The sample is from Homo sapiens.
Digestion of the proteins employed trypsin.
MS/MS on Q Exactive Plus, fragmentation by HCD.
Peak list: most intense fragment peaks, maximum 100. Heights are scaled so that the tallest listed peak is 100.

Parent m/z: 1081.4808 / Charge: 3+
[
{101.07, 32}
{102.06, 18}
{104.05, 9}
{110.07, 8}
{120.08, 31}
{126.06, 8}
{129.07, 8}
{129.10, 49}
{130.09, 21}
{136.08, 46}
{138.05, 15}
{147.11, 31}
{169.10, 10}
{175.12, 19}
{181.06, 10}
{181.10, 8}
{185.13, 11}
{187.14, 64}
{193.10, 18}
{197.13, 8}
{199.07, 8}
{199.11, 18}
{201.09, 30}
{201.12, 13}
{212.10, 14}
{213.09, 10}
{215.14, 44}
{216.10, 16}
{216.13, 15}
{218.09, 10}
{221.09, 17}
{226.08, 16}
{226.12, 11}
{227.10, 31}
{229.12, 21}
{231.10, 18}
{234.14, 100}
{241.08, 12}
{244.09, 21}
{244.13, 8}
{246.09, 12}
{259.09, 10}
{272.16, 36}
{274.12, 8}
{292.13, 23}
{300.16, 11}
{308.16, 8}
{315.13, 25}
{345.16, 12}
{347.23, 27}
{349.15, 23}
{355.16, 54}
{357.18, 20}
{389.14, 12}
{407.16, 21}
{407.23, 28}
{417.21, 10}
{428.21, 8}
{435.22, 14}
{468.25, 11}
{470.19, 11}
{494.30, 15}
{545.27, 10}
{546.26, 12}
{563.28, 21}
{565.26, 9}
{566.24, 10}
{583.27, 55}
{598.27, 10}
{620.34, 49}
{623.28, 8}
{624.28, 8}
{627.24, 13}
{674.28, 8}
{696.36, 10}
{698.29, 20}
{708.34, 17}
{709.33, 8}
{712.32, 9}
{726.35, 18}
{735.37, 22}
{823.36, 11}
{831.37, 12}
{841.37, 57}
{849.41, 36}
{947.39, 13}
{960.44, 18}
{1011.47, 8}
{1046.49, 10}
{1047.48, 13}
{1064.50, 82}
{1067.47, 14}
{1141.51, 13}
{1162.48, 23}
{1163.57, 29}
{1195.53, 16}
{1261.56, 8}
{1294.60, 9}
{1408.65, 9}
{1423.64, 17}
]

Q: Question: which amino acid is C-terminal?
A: K, lysine.

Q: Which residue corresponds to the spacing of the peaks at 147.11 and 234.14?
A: The gap amounts to 87.03; the matching residue is serine (S) at residue mass 87.03.

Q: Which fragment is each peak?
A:
mz,ion
101.07,immonium Q
102.06,immonium E
104.05,immonium M
120.08,immonium F
129.10,y1-H2O+
130.09,y1-NH3+
136.08,immonium Y
147.11,y1+
185.13,internal LA
187.14,a2+
193.10,internal GY-CO
197.13,b2-H2O+
199.11,internal PE-CO
201.09,internal AE
201.12,internal IS
213.09,internal DP
215.14,b2+
216.10,internal SQ
216.13,y2-H2O+
218.09,internal NM-CO
221.09,internal GY
226.08,internal EN-H2O
227.10,internal PE
229.12,internal LD
234.14,y2+
244.09,internal EN
246.09,internal NM
272.16,b3+
292.13,internal YQ
300.16,internal DLA
315.13,internal AEN
345.16,internal NMV
347.23,y3+
349.15,internal GYQ
355.16,internal PEQ
357.18,internal QLD
407.16,internal QYD
407.23,a4+
417.21,b4-H2O+
428.21,internal LAEN
435.22,b4+
470.19,internal DPEQ
494.30,y4+
545.27,b5-H2O+
546.26,b5-NH3+
563.28,b5+
583.27,internal PEQLD
620.34,y6-H3PO4+
696.36,internal PEQLDL
708.34,b6-H2O+
726.35,b6+
735.37,y7-H3PO4+
823.36,b7-H2O+
841.37,b7+
849.41,y8-H3PO4+
947.39,y8+
1064.50,y10-H3PO4+
1067.47,b9+
1162.48,y10+
1163.57,y11-H3PO4+
1195.53,b10+
1294.60,y12-H3PO4+
1408.65,y13-H3PO4+
1423.64,b12+

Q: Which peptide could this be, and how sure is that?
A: TLGYQYDPEQLDLAENMVSQNDGS(ph)FISK, probability 99%

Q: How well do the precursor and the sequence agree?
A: With a calculated m/z of 1081.4794, the error comes to +1.3 ppm.

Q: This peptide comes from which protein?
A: Nectin-1 (NECTIN1, Q15223), residues 485 to 512.